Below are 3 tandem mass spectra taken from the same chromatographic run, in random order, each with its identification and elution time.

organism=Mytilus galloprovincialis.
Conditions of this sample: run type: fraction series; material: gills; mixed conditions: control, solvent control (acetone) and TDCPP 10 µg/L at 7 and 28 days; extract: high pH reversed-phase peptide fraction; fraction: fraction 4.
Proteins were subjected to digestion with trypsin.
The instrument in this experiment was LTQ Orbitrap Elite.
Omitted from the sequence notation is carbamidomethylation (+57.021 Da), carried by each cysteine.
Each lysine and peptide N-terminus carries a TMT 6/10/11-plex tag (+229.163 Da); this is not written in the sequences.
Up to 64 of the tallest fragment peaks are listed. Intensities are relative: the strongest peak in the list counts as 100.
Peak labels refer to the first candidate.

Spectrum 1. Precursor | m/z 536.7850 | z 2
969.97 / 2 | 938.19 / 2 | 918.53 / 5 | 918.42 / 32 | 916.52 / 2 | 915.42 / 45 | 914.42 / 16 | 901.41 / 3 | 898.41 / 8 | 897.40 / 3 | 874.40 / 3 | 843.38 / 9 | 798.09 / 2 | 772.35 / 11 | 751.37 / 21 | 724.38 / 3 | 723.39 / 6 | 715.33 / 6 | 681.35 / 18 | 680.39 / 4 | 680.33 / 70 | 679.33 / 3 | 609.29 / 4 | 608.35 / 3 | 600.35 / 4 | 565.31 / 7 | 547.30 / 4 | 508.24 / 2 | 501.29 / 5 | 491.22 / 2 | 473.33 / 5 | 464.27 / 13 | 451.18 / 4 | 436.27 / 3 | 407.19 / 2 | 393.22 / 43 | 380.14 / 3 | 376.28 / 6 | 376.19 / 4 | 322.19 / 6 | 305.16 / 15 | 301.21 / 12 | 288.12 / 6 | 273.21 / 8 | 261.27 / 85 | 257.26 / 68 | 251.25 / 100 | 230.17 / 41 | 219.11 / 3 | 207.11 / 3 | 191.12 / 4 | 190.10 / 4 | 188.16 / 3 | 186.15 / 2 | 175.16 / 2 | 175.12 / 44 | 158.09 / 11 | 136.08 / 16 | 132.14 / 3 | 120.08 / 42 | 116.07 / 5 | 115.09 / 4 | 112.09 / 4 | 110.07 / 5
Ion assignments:
ion	m/z
y1 +R	175.12
y2 +F	322.19
y3 +A	393.22
y4 +D	508.24
y5 +T	609.29
b1 +A	301.21
b2 +Y	464.27
b3 +T	565.31
b4 +D	680.33
b5 +A	751.37
y1-NH3	158.09
y2-NH3	305.16
y3-NH3	376.19
y4-NH3	491.22
b3-H2O	547.30
a1	273.21
a2	436.27
a5	723.39
internal TDA	288.12
internal YTD	380.14
R-NH3 immonium	112.09
F immonium	120.08
Y immonium	136.08
cleaved tag	230.17
Likeliest peptide: AYTDAFR (0.99)
tR = 84.6 min

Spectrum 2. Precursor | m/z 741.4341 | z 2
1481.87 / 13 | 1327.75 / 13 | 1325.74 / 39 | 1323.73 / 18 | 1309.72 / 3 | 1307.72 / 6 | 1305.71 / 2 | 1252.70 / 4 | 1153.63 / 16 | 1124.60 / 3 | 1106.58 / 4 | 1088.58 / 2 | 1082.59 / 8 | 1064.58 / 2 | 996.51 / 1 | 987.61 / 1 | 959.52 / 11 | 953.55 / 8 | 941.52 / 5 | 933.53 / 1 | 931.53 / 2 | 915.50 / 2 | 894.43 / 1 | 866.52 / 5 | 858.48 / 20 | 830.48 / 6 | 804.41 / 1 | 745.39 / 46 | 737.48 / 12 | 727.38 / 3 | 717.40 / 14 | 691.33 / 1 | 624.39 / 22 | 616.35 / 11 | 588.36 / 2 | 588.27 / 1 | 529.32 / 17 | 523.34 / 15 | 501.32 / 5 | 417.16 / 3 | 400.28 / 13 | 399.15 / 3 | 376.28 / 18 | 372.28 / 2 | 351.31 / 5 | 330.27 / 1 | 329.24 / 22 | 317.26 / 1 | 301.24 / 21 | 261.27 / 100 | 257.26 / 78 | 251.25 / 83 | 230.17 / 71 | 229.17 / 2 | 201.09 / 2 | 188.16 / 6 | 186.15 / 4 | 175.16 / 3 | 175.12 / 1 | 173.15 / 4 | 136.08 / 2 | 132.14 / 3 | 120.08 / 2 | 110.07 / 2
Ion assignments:
ion	m/z
y1 +K	376.28
y2 +F	523.34
y3 +T	624.39
y4 +I	737.48
y5 +E	866.52
y6 +S	953.55
y7 +E	1082.59
y8 +A	1153.63
b1 +V	329.24
b2 +A	400.28
b3 +E	529.32
b4 +S	616.35
b5 +E	745.39
b6 +I	858.48
b7 +T	959.52
y7-H2O	1064.58
b5-H2O	727.38
b7-H2O	941.52
b8-H2O	1088.58
a1	301.24
a2	372.28
a3	501.32
a4	588.36
a5	717.40
a6	830.48
a7	931.53
precursor	1481.87
internal AESE	417.16
F immonium	120.08
cleaved tag	230.17
Likeliest peptide: VAESEITFK (0.99)
tR = 119.8 min

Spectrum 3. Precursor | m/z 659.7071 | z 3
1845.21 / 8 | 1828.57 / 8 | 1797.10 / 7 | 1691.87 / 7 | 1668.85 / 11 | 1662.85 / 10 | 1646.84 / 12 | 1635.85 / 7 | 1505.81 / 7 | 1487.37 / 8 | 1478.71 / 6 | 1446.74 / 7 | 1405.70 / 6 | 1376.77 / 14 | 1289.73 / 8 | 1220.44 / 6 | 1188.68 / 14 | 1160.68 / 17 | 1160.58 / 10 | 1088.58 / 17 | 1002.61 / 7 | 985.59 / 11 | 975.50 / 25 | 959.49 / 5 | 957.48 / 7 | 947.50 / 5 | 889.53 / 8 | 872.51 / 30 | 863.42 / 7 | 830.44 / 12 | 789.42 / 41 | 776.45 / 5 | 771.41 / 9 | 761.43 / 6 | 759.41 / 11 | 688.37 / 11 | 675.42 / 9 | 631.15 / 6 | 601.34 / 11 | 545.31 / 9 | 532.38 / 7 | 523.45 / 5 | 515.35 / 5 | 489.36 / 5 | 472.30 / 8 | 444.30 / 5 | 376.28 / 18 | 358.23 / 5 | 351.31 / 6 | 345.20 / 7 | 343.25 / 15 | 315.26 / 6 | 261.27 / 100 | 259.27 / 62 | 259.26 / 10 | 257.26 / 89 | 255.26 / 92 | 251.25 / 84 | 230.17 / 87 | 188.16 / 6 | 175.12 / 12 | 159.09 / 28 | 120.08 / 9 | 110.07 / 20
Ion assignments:
ion	m/z
y1 +K	376.28
y2 +R	532.38
y4 +ED	776.45
y5 +I	889.53
y6 +I	1002.61
y7 +W	1188.68
y8 +T	1289.73
y9 +S	1376.77
y10 +E	1505.81
b1 +I	343.25
b2 +E	472.30
b3 +E	601.34
b4 +S	688.37
b5 +T	789.42
b6 +W	975.50
b7 +I	1088.58
y2-NH3	515.35
y4-NH3	759.41
y5-NH3	872.51
y6-NH3	985.59
b5-H2O	771.41
b6-H2O	957.48
a1	315.26
a2	444.30
a5	761.43
a6	947.50
W immonium	159.09
cleaved tag	230.17
Likeliest peptide: IEESTWIIEDRK (0.99)
tR = 128.9 min